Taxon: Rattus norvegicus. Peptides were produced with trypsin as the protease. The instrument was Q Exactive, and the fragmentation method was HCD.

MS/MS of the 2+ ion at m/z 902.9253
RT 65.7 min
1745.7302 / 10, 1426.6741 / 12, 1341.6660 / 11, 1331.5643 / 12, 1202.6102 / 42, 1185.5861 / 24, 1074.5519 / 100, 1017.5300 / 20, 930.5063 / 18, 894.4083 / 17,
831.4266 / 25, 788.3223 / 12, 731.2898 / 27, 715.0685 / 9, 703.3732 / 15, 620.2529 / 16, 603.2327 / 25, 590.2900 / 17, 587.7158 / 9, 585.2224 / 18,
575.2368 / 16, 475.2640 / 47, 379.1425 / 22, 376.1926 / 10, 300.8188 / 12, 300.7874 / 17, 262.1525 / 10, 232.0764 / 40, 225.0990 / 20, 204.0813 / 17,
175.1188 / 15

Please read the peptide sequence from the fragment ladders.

The precursor, m/z 902.9253 with charge state 2+, has neutral mass 1803.836 Da.

y ions read from the C-terminal end; the starting point is water plus a proton (19.018):
y1 175.1188: +156.1010 = R
y2 262.1525: +87.0337 = S
y3 376.1926: +114.0401 = N
y4 475.2640: +99.0714 = V
y5 590.2900: +115.0260 = D
y6 703.3732: +113.0832 = L/I
y7 831.4266: +128.0534 = Q
y8 930.5063: +99.0797 = V
y9 1017.5300: +87.0237 = S
y10 1074.5519: +57.0219 = G
y11 1202.6102: +128.0583 = Q
From: last y ion; to: whole peptide (MH+); difference: 602.23 = a stretch that the mass alone does not identify

Reading the b ions from the N-terminus, with a proton (1.007) as the start:
b2 232.0764: +231.0691 = tentatively A + C(+57.02), order unknown
b3 379.1425: +147.0661 = F
b5 603.2327: +224.0902 = tentatively H + S, order unknown
b6 731.2898: +128.0571 = Q
b7 788.3223: +57.0325 = G

The steps fix (231.0691 Da)F(224.0902 Da)QGSVQLDVNSR, where a mass stands for residues that they leave open. L stands for leucine or isoleucine, which have the same mass.

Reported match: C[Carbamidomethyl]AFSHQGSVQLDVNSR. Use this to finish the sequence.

The gap of 231.0691 is C[Carbamidomethyl]A, calculated 231.068.
The gap of 224.0902 is SH, calculated 224.091.
Its calculated mass is 1803.832 Da, and the precursor gives 1803.836.

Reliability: 99%
Fragment annotation: 1074.5519 is y10, 475.2640 is y4, 1202.6102 is y11, 232.0764 is b2, 731.2898 is b6, 831.4266 is y7, 603.2327 is b5, 1185.5861 is y11-NH3, 379.1425 is b3, 1017.5300 is y9, 225.0990 is int. SH, 930.5063 is y8, 585.2224 is b5-H2O, 204.0813 is a2, 894.4083 is precursor-NH3++, 590.2900 is y5, 575.2368 is a5, 703.3732 is y6, 175.1188 is y1, 788.3223 is b7, 376.1926 is y3, 262.1525 is y2